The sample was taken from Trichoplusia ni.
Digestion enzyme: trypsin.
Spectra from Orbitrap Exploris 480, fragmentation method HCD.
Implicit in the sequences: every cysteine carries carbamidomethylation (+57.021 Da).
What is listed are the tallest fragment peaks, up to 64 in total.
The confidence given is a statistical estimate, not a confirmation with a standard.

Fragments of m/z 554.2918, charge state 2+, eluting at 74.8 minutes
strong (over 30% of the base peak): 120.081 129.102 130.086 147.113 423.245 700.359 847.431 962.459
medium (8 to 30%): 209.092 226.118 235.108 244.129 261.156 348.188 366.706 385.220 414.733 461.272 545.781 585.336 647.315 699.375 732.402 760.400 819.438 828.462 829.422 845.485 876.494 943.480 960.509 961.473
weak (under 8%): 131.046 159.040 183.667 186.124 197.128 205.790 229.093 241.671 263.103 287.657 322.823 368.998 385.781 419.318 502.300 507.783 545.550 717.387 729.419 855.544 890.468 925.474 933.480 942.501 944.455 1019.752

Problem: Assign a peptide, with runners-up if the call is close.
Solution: FDLRDLSNK (0.99)

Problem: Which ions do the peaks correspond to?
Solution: y1 147.11, y2 261.16, y3 348.19, y4 461.27, y6 732.40, y6++ 366.71, y7 845.49, y7++ 423.25, y8 960.51, b2 263.10, b5 647.32, b6 760.40, b7 847.43, b8 961.47, y1-H2O 129.10, y1-NH3 130.09, y2-NH3 244.13, y7-NH3 828.46, y7-NH3++ 414.73, y8-H2O 942.50, b7-H2O 829.42, b8-NH3 944.46, a2 235.11, a7 819.44, a8 933.48, precursor-NH3++ 545.78, internal DLR 385.22, F immonium 120.08

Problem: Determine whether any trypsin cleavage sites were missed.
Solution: The peptide has 1, after R4.

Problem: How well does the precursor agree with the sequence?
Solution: theoretical_mz=554.2933; error=-2.7 ppm.